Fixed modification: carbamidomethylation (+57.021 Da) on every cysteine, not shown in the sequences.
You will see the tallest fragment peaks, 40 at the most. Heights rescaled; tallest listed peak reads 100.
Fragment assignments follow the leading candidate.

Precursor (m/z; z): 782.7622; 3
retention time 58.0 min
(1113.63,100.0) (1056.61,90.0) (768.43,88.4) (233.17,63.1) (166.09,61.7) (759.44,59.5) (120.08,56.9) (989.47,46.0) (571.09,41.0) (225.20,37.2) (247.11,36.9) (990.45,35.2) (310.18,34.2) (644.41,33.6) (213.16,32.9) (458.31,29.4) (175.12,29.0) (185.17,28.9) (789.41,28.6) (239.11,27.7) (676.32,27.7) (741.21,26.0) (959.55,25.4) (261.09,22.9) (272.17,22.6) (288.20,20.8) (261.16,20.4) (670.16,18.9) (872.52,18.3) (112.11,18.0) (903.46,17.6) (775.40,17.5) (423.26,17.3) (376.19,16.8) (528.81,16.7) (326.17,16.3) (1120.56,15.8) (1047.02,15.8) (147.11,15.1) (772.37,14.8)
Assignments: y11+ (1113.63), y10+ (1056.61), y7+ (759.44), Imm-F (120.08), b9-H2O+ (989.47), b2+ (247.11), b9-NH3+ (990.45), y6+ (644.41), int. VL (213.16), y4+ (458.31), y1+ (175.12), int. VL-CO (185.17), b7+ (789.41), b6+ (676.32), y9+ (959.55), y2+ (288.20), y8+ (872.52), y10++ (528.81), b10+ (1120.56), b7-NH3+ (772.37)
Best match: VM[+15.9949]PFANLMSLLGPSIDSVAVLR (confident, 99%)
Precursor mass error: +6.8 ppm; Explained intensity: 55%; From protein: DNA-directed RNA polymerase III subunit RPC5 (POLR3E, Q9NVU0); Species: Homo sapiens; Order not shown by the fragments: V1-M2, P3-N6, M8-L10, S17-V18, A19-V20

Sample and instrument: The sample is from Homo sapiens. The proteins were cleaved with trypsin. For these spectra the fragmentation method was HCD.